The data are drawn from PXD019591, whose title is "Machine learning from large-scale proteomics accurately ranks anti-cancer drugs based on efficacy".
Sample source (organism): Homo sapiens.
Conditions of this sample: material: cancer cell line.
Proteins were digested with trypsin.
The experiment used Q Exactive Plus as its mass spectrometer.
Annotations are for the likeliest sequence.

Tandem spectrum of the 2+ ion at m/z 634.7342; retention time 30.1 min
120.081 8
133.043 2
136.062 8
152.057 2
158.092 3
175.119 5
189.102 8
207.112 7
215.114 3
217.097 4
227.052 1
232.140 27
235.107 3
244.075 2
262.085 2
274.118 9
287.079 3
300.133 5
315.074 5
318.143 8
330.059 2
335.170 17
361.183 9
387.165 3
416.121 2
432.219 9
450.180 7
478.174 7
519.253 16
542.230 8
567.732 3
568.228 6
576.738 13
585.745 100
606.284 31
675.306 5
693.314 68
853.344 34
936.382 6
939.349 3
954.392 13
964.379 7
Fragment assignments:
immonium F	120.081
immonium C(cam)	133.043
y1-NH3	158.092
y1	175.119
y2-NH3	215.114
b2-H3PO4	217.097
y2	232.140
internal-TC[Carbamidomethyl]-H2O	244.075
internal-TC[Carbamidomethyl]	262.085
a2	287.079
b2	315.074
b3-H3PO4	318.143
y3	361.183
b3	416.121
y4	432.219
b4-H3PO4	478.174
y5	519.253
y10-H2O++	542.230
prec-H3PO4++	585.745
y6	606.284
y7-H2O	675.306
y7	693.314
y8	853.344
y9-H2O	936.382
b9-H3PO4	939.349
y9	954.392
Shortlist:
#1 S[Phospho]FTC[Carbamidomethyl]SSSAEGR [90%]
#2 SFT[Phospho]C[Carbamidomethyl]SSSAEGR [5%]
Same sequence; the site is what is uncertain.
Molecular formula: C46H74N15O23PS | Theoretical neutral mass: 1267.4540 Da | Backbone bonds with an ion: 9 of 10 | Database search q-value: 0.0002 | Source protein: Phosphatidylinositol 3,4,5-trisphosphate 5-phosphatase 1 (INPP5D, Q92835) | Neutral mass: 1267.454 Da | Order not fixed by the main ion series: S1-F2